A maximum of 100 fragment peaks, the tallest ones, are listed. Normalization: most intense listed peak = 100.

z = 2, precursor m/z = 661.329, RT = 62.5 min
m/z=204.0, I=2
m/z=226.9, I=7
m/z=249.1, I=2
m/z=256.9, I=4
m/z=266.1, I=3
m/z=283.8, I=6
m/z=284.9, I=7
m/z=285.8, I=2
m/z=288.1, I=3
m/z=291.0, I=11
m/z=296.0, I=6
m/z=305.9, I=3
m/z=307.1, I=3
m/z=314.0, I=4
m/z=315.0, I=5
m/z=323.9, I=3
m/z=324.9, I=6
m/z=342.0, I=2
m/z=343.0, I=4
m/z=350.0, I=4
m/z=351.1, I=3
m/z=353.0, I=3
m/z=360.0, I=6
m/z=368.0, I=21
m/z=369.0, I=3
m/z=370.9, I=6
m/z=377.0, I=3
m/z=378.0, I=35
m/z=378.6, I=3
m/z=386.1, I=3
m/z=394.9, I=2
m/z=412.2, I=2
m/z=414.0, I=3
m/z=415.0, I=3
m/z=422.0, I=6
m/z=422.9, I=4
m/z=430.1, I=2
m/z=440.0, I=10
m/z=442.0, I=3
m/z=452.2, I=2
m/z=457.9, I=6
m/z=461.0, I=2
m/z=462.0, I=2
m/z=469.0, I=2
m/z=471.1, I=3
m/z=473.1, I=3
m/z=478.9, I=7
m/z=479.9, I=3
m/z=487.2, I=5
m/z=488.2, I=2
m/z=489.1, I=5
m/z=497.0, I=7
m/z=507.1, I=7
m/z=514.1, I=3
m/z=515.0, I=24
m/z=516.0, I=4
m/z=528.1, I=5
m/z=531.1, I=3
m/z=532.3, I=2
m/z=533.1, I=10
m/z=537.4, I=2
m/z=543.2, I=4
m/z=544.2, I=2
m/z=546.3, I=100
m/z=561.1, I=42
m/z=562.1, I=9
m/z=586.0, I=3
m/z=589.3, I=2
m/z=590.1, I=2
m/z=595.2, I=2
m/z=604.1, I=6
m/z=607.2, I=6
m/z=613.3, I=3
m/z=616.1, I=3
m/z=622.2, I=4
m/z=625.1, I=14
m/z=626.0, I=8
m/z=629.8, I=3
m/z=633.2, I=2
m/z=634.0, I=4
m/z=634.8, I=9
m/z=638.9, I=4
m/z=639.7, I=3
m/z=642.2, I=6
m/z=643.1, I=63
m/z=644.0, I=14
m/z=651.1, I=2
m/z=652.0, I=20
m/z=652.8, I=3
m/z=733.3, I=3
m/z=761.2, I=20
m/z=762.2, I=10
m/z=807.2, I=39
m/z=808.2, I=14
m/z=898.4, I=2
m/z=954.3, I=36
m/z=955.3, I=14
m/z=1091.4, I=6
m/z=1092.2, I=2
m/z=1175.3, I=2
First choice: TEHFFVPSTEK (confidence 0.99)
PTMs: none; Elemental formula: C61H88N14O19; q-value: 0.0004; From protein: 23S rRNA 5-hydroxycytidine C2501 synthase (rlhA, P76104); Location: 280-290; Organism: Escherichia coli; Measured neutral mass: 1320.643 Da
Fragment matches:
| m/z | ion |
|---|---|
| 546.3 | y9^2 |
| 561.1 | y5 |
| 807.2 | y7 |
| 954.3 | y8 |
| 515.0 | b4 |
| 368.0 | b3 |
| 652.0 | parent-H2O^2 |
| 761.2 | b6 |
| 808.2 | y7 isotope |
| 955.3 | y8 isotope |
| 762.2 | b6 isotope |
| 562.1 | y5 isotope |
| 497.0 | b4-H2O |
| 642.2 | y6-H2O |
| 1091.4 | y9 |
| 516.0 | b4 isotope |
| 350.0 | b3-H2O |
| 377.0 | y3 |
| 369.0 | b3 isotope |
| 1092.2 | y9 isotope |
| 1175.3 | b10 |

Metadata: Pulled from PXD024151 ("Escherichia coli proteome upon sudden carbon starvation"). Taxon: Escherichia coli. Conditions of this sample: material: cells. Digest: trypsin. Recorded with CID fragmentation (instrument: LTQ Orbitrap Elite). Fragment m/z values are accurate only to about 0.5.